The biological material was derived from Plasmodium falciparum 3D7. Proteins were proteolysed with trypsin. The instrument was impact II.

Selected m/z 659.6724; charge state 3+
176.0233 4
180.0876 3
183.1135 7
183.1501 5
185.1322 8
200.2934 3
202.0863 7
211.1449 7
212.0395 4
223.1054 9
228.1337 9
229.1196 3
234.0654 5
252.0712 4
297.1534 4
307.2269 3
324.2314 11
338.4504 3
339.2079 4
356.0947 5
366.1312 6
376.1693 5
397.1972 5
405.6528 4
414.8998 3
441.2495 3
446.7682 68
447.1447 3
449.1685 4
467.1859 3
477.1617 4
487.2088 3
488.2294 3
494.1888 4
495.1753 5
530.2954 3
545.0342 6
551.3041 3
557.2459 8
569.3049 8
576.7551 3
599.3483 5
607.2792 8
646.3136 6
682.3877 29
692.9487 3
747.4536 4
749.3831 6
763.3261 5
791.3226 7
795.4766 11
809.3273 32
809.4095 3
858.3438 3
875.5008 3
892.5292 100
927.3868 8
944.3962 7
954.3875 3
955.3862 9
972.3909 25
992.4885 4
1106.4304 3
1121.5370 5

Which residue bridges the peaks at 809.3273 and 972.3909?
That is a gap of 163.0636, so it matches tyrosine (Y) (residue mass 163.0633).

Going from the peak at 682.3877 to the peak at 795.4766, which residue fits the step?
For a gap of 113.0889, the match is leucine or isoleucine (L/I), with residue mass 113.0841.

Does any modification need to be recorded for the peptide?
No reportable modification.

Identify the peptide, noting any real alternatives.
LNSYESDYIPIIQFFK
Confidence: 0.99
Not ruled out: none

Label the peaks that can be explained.
892.5292 is y7 | 446.7682 is y7^2+ | 809.3273 is b7 | 682.3877 is y5 | 972.3909 is b8 | 795.4766 is y6 | 228.1337 is b2 | 569.3049 is y4 | 607.2792 is b5 | 211.1449 is int IP | 944.3962 is a8 | 791.3226 is b7-18 | 366.1312 is int SDY | 183.1501 is int IP-28 | 495.1753 is int YESD | 494.1888 is int NSYE | 297.1534 is b3-18 | 954.3875 is b8-18 | 441.2495 is y3 | 875.5008 is y7-17

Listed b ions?
b2, b5, b7 and b8.

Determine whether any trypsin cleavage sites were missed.
No site was missed.

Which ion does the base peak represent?
You are looking at y7 at m/z 892.5292, which corresponds to the last 7 residues (PIIQFFK), charge 1+.

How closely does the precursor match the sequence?
The deviation from the calculated m/z of 659.6717 is +1.1 ppm.